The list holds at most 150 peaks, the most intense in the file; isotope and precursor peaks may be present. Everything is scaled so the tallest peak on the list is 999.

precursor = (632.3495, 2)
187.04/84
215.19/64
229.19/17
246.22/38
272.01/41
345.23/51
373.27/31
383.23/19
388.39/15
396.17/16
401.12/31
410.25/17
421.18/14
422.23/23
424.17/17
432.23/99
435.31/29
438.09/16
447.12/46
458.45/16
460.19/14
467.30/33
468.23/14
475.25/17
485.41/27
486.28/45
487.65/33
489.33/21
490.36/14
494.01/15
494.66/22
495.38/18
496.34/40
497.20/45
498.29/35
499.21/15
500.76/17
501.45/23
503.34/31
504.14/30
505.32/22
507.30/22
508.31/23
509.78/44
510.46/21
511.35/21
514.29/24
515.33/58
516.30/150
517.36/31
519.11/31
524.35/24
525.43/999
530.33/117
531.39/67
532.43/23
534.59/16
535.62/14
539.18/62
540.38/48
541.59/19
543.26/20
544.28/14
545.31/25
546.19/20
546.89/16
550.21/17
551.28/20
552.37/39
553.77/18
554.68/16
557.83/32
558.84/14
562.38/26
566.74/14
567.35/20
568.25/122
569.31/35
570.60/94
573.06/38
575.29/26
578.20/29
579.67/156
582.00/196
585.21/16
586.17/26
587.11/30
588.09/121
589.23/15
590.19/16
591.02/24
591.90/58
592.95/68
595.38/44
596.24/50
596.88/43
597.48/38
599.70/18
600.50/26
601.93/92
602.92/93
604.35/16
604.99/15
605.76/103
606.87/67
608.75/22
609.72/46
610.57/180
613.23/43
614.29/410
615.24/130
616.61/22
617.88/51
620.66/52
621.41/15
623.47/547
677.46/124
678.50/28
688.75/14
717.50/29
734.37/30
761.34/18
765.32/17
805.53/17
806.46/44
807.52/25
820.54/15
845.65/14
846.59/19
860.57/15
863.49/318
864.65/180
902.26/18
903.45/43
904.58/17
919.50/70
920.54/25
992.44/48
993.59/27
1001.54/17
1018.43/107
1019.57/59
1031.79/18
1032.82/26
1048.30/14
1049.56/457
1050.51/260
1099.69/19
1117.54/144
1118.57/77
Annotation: 246.22 is y2; 345.23 is y3; 530.33 is y5; 677.46 is y6; 806.46 is y7; 863.49 is y8; 432.23 is y8^2; 992.44 is y9; 1049.56 is y10; 525.43 is y10^2; 582.00 is y11^2; 215.19 is b2; 401.12 is b4; 734.37 is b7; 919.50 is b9; 1018.43 is b10; 1117.54 is b11; 516.30 is y10-H2O^2; 187.04 is a2; 373.27 is a4; 623.47 is parent-H2O^2; 678.50 is y6 iso1; 807.52 is y7 iso1; 864.65 is y8 iso1; 920.54 is b9 iso1; 993.59 is y9 iso1; 1019.57 is b10 iso1; 1050.51 is y10 iso1; 1118.57 is b11 iso1
Candidates, best first:
#1 TLGEGEFGKVVK | 0.99
Modifications: none
Elemental formula: C57H94N14O18
Monoisotopic mass: 1262.6871 Da
Precursor error: -2.1 ppm
Bond coverage: 10 of 11
Species: Mus musculus
Precursor neutral mass: 1262.684 Da
Residues whose order the peaks leave open: G8-K9

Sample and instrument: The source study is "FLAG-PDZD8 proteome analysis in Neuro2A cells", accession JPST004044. The sample under study is from Mus musculus. Recorded for this sample: strain: Neuro2A; material: cells; extract: FLAG immunoprecipitate. Enzymatic digestion was performed using trypsin. The instrument was LTQ Orbitrap. Expect fragment mass errors of up to 0.5 m/z.